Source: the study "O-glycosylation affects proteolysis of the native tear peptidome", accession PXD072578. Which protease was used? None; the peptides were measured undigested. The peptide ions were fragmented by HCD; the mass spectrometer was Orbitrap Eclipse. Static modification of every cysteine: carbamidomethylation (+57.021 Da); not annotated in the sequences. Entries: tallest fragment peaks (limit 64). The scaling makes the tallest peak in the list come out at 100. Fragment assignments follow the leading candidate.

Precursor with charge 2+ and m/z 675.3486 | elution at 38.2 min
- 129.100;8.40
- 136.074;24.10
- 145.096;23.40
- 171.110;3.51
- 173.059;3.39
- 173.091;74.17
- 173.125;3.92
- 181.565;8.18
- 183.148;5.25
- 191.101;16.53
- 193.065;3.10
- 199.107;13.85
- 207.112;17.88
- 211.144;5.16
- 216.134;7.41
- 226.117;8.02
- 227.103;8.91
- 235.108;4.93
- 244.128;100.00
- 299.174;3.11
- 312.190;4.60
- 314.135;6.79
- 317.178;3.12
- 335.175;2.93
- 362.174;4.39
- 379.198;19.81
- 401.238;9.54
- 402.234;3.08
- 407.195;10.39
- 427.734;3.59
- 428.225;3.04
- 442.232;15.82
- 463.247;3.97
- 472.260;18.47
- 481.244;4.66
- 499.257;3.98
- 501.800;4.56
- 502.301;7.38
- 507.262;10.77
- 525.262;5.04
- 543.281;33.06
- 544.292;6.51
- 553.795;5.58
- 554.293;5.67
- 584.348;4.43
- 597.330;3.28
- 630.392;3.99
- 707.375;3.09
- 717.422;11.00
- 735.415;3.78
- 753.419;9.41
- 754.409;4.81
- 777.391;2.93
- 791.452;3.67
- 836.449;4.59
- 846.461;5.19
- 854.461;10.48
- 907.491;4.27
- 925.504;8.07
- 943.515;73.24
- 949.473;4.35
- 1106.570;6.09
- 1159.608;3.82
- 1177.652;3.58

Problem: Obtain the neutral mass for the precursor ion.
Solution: The m/z less the proton mass (1.00728), all multiplied by 2, is 1348.683 Da.

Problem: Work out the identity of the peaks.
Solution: 136.074 is imm(Y), 145.096 is a2, 173.091 is b2, 191.101 is y2, 199.107 is TP internal, 207.112 is AY-CO internal, 211.144 is PL internal, 216.134 is a3, 226.117 is b3-H2O, 227.103 is PE internal, 235.108 is AY internal, 244.128 is b3, 314.135 is PES internal, 379.198 is a4, 401.238 is y4, 407.195 is b4, 442.232 is PESK internal, 463.247 is y9-H2O²⁺, 472.260 is y9²⁺, 543.281 is PESKT internal, 553.795 is y10²⁺, 554.293 is y10²⁺ M+1, 630.392 is y6, 717.422 is y7, 846.461 is y8, 925.504 is y9-H2O, 943.515 is y9, 949.473 is b9, 1106.570 is y10, 1159.608 is b11

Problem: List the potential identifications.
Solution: TAAYPESKTPLTA
ID confidence: 0.99